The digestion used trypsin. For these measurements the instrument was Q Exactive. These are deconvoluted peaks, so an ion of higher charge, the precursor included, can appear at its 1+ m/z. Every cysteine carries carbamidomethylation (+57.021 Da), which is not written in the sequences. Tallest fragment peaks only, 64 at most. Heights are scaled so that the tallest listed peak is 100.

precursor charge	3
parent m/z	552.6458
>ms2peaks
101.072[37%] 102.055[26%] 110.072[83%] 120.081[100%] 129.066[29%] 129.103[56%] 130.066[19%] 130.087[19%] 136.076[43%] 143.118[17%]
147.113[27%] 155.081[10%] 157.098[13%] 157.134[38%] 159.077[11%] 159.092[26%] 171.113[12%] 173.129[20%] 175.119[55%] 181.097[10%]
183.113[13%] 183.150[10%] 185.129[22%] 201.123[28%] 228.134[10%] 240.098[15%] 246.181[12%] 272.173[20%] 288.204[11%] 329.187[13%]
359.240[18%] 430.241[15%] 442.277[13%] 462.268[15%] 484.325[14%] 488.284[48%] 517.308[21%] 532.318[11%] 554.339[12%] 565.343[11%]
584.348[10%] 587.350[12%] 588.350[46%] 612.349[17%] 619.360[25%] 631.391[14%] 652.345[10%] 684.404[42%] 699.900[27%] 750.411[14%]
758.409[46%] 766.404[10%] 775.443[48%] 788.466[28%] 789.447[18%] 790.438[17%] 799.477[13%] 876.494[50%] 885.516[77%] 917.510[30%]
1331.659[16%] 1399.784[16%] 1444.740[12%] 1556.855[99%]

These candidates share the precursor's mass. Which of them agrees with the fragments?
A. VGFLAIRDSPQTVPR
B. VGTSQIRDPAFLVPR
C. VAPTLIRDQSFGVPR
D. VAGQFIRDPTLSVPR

Answer B: VGTSQIRDPAFLVPR.

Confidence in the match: confident, 99%
Interpreted peaks:
101.072  imm(Q)
120.081  imm(F)
129.103  a2
157.098  b2
175.119  y1
272.173  y2
484.325  y4
631.391  y5
699.900  y12++
750.411  y13++
799.477  y7
1556.855  y14